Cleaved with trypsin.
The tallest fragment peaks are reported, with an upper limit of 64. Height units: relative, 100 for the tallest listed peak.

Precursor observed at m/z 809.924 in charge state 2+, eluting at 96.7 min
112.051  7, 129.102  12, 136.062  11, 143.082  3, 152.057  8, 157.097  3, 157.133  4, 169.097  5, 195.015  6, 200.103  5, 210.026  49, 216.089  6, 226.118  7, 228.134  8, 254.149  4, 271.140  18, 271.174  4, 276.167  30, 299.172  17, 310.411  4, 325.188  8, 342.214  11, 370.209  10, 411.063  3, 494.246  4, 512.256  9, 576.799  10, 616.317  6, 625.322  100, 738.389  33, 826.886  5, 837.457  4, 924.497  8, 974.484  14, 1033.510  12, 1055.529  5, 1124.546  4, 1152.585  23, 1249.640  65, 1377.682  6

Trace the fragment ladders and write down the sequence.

Precursor record: m/z 809.924 | charge 2+ | neutral mass 1617.833 Da.

y series | from C-terminus | start H2O + H+ (19.018):
y2 276.167: +257.149 = a gap that could be E + K, or R + T
y ion 738.389: +462.222 = a stretch that the mass alone does not identify
y ion 837.457: +99.068 = V
y ion 924.497: +87.040 = S
y ion 1055.529: +131.032 = M
y ion 1152.585: +97.056 = P
y ion 1249.640: +97.055 = P
y ion 1377.682: +128.042 = a gap that could be Q, or A + G
Final y -> MH+: 241.16 = a gap that could be L/I + Q

Reading the b ions from the N-terminus, with a proton (1.007) as the start:
b2 143.082: +142.075 = tentatively A + A
b ion 299.172: +156.090 = a gap that could be R, or G + V
b ion 370.209: +71.037 = A

From b 143.082, y 1377.682 and the neutral mass: 99.08 = V
From b 299.172, y 1377.682 and the neutral mass: 57.01 = G

So far the sequence reads {142.075}VGAPPMSV{462.222}{257.149}, with masses in place of the unread parts.

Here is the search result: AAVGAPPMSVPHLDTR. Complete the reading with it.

- AA: calculated 142.074, observed 142.075
- PHLD: calculated 462.223, observed 462.222
- TR: calculated 257.149, observed 257.149
Whole peptide: calculated 1617.830 Da, measured 1617.833.

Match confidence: confident, 99%
Ion assignments:
ion	m/z
y(11)^2	625.32
y(11)	1249.64
y(6)	738.39
y(2)	276.17
y(10)	1152.59
b(4)	299.17
int(VG-28)	129.10
a(5)	342.21
y(10)^2	576.80
b(5)	370.21
int(PPMSV)	512.26
y(8)	924.50
int(VGAP)	325.19
int(AVG)	228.13
int(GAP)	226.12
y(13)	1377.68
y(11)-18^2	616.32
int(AP)	169.10
y(9)	1055.53
y(7)	837.46
b(2)	143.08
int(VG)	157.10